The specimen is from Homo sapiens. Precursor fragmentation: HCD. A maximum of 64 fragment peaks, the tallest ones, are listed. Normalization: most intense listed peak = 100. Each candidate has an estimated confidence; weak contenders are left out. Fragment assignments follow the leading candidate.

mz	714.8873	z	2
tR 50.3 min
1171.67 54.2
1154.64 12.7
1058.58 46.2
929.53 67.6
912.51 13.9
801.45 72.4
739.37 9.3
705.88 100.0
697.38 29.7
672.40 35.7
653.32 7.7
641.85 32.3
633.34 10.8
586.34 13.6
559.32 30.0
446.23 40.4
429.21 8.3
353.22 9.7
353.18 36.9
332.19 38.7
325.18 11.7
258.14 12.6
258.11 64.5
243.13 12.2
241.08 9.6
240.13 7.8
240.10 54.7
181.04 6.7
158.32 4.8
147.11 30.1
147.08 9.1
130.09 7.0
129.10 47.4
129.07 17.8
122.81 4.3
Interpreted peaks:
y1-H2O: 129.10
y1-NH3: 130.09
y1: 147.11
b2-H2O: 240.10
b2-NH3: 241.08
int(LE): 243.13
b2: 258.11
y2-NH3: 258.14
y3: 332.19
b3-H2O: 353.18
y4-NH3: 429.21
y4: 446.23
y5: 559.32
y10(2+): 586.34
y11-NH3(2+): 641.85
y6: 672.40
prec-H2O(2+): 705.88
b6-H2O: 739.37
y7: 801.45
y8-NH3: 912.51
y8: 929.53
y9: 1058.58
y10-NH3: 1154.64
y10: 1171.67
Leading candidate: EQLEKELLNGQK, 99%
Elemental formula: C61H105N17O22; Calculated monoisotopic mass: 1427.7620 Da; Precursor mass error: -1.4 ppm; Matched intensity: 88%; Taxon: Homo sapiens; Stretches of unproven order: E1-Q2, G10-Q11